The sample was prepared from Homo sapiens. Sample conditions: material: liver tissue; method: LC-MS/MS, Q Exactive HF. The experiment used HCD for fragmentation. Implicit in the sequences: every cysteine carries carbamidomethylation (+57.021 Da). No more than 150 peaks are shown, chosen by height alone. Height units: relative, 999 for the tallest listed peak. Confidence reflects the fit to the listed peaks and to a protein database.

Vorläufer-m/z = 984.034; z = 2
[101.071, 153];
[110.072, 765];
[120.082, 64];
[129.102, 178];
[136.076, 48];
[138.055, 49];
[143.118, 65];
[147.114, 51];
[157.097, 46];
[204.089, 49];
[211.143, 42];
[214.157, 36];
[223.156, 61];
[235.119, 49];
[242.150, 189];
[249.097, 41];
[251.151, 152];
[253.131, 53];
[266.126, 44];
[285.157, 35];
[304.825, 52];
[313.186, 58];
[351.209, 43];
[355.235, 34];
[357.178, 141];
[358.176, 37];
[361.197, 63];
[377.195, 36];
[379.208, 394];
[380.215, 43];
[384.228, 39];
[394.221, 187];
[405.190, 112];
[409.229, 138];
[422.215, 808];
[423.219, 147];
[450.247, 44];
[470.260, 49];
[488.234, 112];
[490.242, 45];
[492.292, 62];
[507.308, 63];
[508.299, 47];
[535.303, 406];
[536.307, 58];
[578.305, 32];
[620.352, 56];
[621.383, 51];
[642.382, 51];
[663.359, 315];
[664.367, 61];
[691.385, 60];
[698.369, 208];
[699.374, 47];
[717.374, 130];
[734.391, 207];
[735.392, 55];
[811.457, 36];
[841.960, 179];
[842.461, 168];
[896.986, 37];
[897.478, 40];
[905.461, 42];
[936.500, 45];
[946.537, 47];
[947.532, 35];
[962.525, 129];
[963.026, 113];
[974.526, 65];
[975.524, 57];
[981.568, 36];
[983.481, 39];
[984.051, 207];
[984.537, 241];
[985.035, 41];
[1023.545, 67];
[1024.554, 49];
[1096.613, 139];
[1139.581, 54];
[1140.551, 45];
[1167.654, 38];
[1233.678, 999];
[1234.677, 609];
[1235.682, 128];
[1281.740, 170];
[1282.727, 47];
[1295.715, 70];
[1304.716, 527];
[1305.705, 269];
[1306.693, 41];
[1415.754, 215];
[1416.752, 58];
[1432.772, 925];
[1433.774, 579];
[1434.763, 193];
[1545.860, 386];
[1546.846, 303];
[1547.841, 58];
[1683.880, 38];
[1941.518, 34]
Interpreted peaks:
m/z 253.131: y2
m/z 409.229: y3
m/z 508.299: y4
m/z 621.383: y5
m/z 936.500: y7
m/z 1023.545: y8
m/z 1233.678: y10
m/z 1304.716: y11
m/z 1432.772: y12
m/z 1545.860: y13
m/z 841.960: y14++
m/z 157.097: b1
m/z 285.157: b2
m/z 422.215: b3
m/z 535.303: b4
m/z 663.359: b5
m/z 734.391: b6
m/z 235.119: y2-H2O
m/z 1415.754: y12-NH3
m/z 896.986: y15-H2O++
m/z 405.190: b3-NH3
m/z 717.374: b6-NH3
m/z 129.102: a1
m/z 394.221: a3
m/z 507.308: a4
m/z 211.143: int(PL)
m/z 223.156: int(HI-CO)
m/z 251.151: int(HI)
m/z 266.126: int(QH)
m/z 379.208: int(QHI)
m/z 450.247: int(HIQA)
m/z 101.071: imm Q
m/z 110.072: imm H
m/z 380.215: int(QHI) 13C
m/z 423.219: b3 13C
m/z 536.307: b4 13C
m/z 664.367: b5 13C
m/z 735.392: b6 13C
m/z 842.461: y14++ 13C
m/z 1024.554: y8 13C
m/z 1234.677: y10 13C
m/z 1235.682: y10 13C2
m/z 1416.752: y12-NH3 13C
m/z 1433.774: y12 13C
Proposed peptides:
- (carb)-LQHIQAPLSWELVRPH	0.99
Formula: C90H139N27O23 | Theoretical neutral mass: 1966.0537 Da | Backbone bonds with an ion: 12 of 15 | From protein: Thiol S-methyltransferase TMT1A (TMT1A, Q9H8H3) | Location: 222-237 | Stretches of unproven order: P7-L8, W10-E11, P15-H16
Looks chimeric with: LAGAIAGMPAASLVTPADVIK, charge 2, m/z 983.56; its peaks: y1 147.114, b3 242.150, b4 313.186, y6 642.382, y13 1281.740